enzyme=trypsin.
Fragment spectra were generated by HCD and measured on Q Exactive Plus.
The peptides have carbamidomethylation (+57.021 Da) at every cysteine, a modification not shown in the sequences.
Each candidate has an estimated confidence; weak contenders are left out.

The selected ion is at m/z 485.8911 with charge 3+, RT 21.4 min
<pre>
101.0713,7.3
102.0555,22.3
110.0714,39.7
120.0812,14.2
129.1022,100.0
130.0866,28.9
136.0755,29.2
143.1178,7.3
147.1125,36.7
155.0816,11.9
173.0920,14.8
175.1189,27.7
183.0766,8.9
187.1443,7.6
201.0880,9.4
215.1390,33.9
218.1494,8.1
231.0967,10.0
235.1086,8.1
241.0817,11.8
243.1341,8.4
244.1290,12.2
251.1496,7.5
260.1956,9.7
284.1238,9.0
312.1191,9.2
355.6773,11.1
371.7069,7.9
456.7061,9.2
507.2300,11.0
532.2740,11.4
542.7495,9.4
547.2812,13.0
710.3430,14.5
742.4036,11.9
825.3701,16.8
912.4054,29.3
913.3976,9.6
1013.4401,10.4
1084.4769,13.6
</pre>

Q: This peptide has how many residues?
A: Length: 12 residues.

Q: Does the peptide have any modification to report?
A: No modifications to list.

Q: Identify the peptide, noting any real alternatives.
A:
  IEEATSDYDREK	firm

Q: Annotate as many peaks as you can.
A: 102.0555: immonium E; 129.1022: y(1)-H2O; 130.0866: y(1)-NH3; 136.0755: immonium Y; 147.1125: y(1); 155.0816: AT-H2O internal; 173.0920: AT internal; 183.0766: EA-H2O internal; 201.0880: EA internal; 215.1390: a(2); 243.1341: b(2); 355.6773: y(5)++; 456.7061: y(7)++; 507.2300: y(8)++; 542.7495: y(9)++; 547.2812: y(4); 710.3430: y(5); 825.3701: y(6); 912.4054: y(7); 1013.4401: y(8); 1084.4769: y(9)

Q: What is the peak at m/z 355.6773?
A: The identity of the m/z 355.6773 peak is y(5)++: the last 5 residues (YDREK), charge 2+.

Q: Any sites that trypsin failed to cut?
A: The chain stayed uncut after R10, which makes 1.